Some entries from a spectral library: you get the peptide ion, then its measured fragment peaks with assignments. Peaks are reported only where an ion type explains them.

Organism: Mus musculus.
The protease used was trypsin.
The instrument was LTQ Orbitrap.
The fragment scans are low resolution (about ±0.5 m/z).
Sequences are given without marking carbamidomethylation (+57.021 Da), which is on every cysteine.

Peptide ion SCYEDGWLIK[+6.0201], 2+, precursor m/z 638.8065
248.0	142	b2
379.3	53	y3
411.1	57	b3
540.1	47	b4
565.4	43	y4
622.3	107	y5
655.1	28	b5
737.3	161	y6
848.4	25	y7-H2O
866.4	244	y7
880.1	50	b7-H2O
898.1	63	b7
1011.3	98	b8
1029.2	999	y8
1106.3	54	b9-H2O
1124.2	187	b9
Probability correct: 99%

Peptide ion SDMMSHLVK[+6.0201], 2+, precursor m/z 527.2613
203.1	69	b2
334.1	97	b3
426.1	999	y7++
465.1	42	b4
483.6	107	y8++
589.2	555	y5
590.2	42	y5 13C
671.2	49	b6-H2O
689.1	81	b6
720.4	570	y6
721.3	37	y6 13C
784.3	36	b7-H2O
802.1	272	b7
803.3	44	b7 13C
851.3	311	y7
852.4	53	y7 13C
901.2	460	b8
902.3	64	b8 13C
Probability correct: 99%

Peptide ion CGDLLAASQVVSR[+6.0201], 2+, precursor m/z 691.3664
268.2	179	y2
367.2	157	y3
446.1	104	b4
466.3	155	y4
531.1	77	a5
541.2	100	b5-H2O
559.1	369	b5
594.4	155	y5
630.2	336	b6
681.4	624	y6
682.2	267	y6 13C
752.4	445	y7
823.4	999	y8
824.3	60	y8 13C
916.3	130	b9
936.5	309	y9
1015.3	133	b10
1114.5	260	b11
1164.7	48	y11
Probability correct: 99%

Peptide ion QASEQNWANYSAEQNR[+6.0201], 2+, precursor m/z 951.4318
423.3	234	y3
552.4	209	y4
605.2	47	y5-H2O
623.3	99	y5
710.1	648	y6
711.2	65	y6 13C
827.2	281	b7-NH3
851.6	148	y14++
873.3	423	y7
898.2	93	b8-NH3
942.6	999	prec-H2O++
987.3	401	y8
988.3	68	y8 13C
1058.4	339	y9
1059.5	193	y9 13C
1175.4	230	b10-NH3
1176.3	108	b10-NH3 13C
1244.3	126	y10
1245.4	118	y10 13C
1358.7	67	y11
Probability correct: 99%